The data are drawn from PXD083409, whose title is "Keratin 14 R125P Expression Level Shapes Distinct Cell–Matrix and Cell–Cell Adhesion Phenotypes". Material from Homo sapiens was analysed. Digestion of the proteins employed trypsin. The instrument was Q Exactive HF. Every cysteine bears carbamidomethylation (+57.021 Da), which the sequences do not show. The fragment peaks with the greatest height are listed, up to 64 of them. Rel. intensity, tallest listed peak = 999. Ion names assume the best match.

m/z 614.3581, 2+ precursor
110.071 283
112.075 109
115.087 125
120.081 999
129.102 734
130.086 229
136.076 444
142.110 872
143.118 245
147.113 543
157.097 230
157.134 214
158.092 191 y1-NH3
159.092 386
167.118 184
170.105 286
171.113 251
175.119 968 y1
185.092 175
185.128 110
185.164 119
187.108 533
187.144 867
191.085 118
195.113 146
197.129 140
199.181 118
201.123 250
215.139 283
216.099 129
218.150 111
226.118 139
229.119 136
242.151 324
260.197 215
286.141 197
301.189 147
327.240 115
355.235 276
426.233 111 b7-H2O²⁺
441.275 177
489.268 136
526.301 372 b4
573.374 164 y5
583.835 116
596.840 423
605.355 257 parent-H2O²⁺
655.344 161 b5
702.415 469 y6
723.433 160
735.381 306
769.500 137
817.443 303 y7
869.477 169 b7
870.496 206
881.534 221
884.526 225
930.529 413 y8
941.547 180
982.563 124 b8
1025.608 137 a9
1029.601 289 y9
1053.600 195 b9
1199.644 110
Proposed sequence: [+42.0106]-RVLDELTLAR (prob. 0.85)
Modifications: acetylation on the N-terminus | Theoretical neutral mass: 1226.6983 Da | Error: +2.7 ppm | Cleavages seen: 8 of 9 | Measured neutral mass: 1226.702 Da | Order not fixed by the main ion series: L6-T7